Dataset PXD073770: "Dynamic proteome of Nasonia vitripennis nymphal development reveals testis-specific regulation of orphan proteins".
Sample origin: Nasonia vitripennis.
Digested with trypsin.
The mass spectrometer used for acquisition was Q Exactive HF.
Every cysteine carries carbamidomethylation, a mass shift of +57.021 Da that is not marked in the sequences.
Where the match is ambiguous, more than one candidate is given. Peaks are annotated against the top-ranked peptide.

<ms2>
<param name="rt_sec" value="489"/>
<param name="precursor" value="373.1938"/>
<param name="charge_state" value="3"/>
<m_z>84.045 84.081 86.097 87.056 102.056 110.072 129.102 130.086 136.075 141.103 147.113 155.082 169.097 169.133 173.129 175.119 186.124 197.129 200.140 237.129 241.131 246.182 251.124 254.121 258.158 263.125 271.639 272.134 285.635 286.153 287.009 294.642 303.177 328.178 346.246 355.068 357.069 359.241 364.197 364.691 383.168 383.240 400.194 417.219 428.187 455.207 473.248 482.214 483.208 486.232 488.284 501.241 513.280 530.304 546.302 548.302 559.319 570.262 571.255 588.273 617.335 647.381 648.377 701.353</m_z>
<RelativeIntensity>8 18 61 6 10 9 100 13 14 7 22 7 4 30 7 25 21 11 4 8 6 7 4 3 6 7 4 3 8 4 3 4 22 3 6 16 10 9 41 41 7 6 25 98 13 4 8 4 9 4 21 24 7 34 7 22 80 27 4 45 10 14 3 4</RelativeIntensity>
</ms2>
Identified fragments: y1 at 175.119, y2 at 303.177, y3 at 417.219, y4 at 530.304, y5 at 617.335, b2 at 258.158, b4 at 501.241, b4^2 at 251.124, b5 at 588.273, b5^2 at 294.642, b6 at 701.353, y2-17 at 286.153, y3-17 at 400.194, y4-17 at 513.280, y6-18^2 at 364.691, b2-17 at 241.131, b5-18 at 570.262, b5-18^2 at 285.635, a4 at 473.248, Imm-E-18 at 84.045, Imm-L/I at 86.097, Imm-N at 87.056, Imm-E at 102.056
Suggested sequence: TRNESLNQR - 0.99
PTMs: none
Formula: C43H76N18O17
Theoretical neutral mass: 1116.5636 Da
Explained intensity: 45%
Bonds covered: 6 of 8
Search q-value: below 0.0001
Protein's organism: Nasonia vitripennis
Observed mass: 1116.560 Da